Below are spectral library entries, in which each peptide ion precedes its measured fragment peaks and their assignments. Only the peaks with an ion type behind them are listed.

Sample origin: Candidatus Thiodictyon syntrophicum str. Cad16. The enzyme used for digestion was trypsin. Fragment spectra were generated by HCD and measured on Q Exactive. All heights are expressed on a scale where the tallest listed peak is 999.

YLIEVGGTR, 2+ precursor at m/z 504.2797
1) (731.403 939) = y7+
2) (618.319 959) = y6+
3) (489.278 649) = y5+
4) (390.209 399) = y4+
5) (333.187 61) = y3+
6) (277.154 481) = b2+
7) (249.159 999) = a2+
8) (243.134 98) = int IE
9) (227.175 39) = int LI
10) (215.138 65) = int IE-CO
11) (175.119 47) = y1+
12) (136.076 852) = imm(Y)
ID confidence: almost certain, 99%

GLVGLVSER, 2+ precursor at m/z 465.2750
1) (759.434 534) = y7+
2) (660.367 999) = y6+
3) (603.348 162) = y5+
4) (490.260 374) = y4+
5) (374.166 58) = y3-NH3+
6) (270.180 72) = b3+
7) (175.119 268) = y1+
8) (171.112 299) = b2+
9) (143.118 399) = a2+
ID confidence: almost certain, 99%